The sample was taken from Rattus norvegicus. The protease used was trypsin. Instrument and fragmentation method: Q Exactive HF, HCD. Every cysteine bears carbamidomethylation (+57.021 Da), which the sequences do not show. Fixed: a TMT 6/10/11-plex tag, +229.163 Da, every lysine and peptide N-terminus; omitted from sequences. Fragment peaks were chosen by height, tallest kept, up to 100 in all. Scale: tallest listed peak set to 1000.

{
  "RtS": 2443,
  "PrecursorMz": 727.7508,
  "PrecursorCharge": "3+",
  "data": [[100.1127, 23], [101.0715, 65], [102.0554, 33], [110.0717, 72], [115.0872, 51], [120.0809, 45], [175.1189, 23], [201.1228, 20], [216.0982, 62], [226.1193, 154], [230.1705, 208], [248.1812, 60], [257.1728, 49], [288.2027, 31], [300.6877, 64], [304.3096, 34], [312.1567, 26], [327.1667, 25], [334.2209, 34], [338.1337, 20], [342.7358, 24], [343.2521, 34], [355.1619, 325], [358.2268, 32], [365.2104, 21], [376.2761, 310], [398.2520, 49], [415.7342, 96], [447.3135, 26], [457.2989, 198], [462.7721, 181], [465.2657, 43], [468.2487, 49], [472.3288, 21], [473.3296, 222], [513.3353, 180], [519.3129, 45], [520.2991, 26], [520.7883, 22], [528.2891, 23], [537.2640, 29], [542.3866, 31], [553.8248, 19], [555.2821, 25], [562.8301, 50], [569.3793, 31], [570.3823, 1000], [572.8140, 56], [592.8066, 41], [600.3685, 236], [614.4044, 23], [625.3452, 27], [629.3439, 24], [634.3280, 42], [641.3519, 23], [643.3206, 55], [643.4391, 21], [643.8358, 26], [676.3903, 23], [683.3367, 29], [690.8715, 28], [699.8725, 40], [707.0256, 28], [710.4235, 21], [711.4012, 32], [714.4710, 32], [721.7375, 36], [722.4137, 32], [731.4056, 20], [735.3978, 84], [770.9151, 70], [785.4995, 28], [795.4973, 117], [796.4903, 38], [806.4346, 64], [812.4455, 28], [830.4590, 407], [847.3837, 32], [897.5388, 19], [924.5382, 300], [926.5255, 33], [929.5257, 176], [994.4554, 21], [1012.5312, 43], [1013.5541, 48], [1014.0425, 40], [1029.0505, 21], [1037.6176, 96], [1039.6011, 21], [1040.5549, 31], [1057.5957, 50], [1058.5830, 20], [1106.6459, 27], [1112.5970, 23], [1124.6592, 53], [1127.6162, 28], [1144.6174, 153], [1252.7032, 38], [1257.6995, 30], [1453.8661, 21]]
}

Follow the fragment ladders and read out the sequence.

The neutral mass calculated from the precursor m/z 727.7508 and charge 3+ is 2180.231 Da.

For the y series, read from the C-terminus and start from water plus a proton (19.018):
y1 376.2761: +357.2583 = K(+229.16)
y2 513.3353: +137.0592 = H
y3 600.3685: +87.0332 = S
y5 830.4590: +230.0905 = a gap that fits E + T, or M + V (order open)
y6 929.5257: +99.0667 = V
y7 1057.5957: +128.0700 = Q
y8 1144.6174: +87.0217 = S
y9 1257.6995: +113.0821 = L/I
Step from the final y ion to the whole peptide (MH+): 923.54 = a gap (residues unknown)

b series, N-terminal end first, starting from the mass of a proton (1.007):
b ion 358.2268: +357.2195 = a gap that fits Q, or A + G, after taking off the terminal +229.16 (order open)
b ion 457.2989: +99.0721 = V
b ion 570.3823: +113.0834 = L/I
b ion 795.4973: +225.1150 = a gap that fits P + Q (order open)
b ion 924.5382: +129.0409 = E
b ion 1037.6176: +113.0794 = L/I
b ion 1124.6592: +87.0416 = S
b ion 1252.7032: +128.0440 = Q

The steps fix (357.2195 Da)VL(225.1150 Da)ELSQV(230.0905 Da)SHK, where a mass stands for residues that they leave open. Read L as L or I.

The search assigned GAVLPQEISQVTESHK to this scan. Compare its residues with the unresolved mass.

357.2195 Da is (+229.16)-GA, whose residues add up to 357.222.
225.1150 Da is PQ, whose residues add up to 225.111.
230.0905 Da is TE, whose residues add up to 230.090.
Total: 2180.221 Da calculated, 2180.231 Da from the precursor.

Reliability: near certain
Fragment ions: 101.0715: imm Q, 102.0554: imm E, 110.0717: imm H, 201.1228: IS internal, 216.0982: SQ internal, 226.1193: PQ internal, 230.1705: whole tag, 257.1728: y(2)^2+, 300.6877: y(3)^2+, 355.1619: PQE internal, 358.2268: b(2), 365.2104: y(4)^2+, 376.2761: y(1), 415.7342: y(5)^2+, 457.2989: b(3), 465.2657: y(6)^2+, 468.2487: LPQE internal, 513.3353: y(2), 520.2991: y(7)-H2O^2+, 520.7883: y(7)-NH3^2+, 542.3866: a(4), 555.2821: PQEIS internal, 570.3823: b(4), 572.8140: y(8)^2+, 600.3685: y(3), 683.3367: PQEISQ internal, 711.4012: y(4)-H2O, 721.7375: p-H2O^3+, 795.4973: b(6), 806.4346: y(12)^2+, 812.4455: y(5)-H2O, 830.4590: y(5), 924.5382: b(7), 929.5257: y(6), 1037.6176: b(8), 1040.5549: y(7)-NH3, 1057.5957: y(7), 1106.6459: b(9)-H2O, 1124.6592: b(9), 1144.6174: y(8), 1252.7032: b(10), 1257.6995: y(9)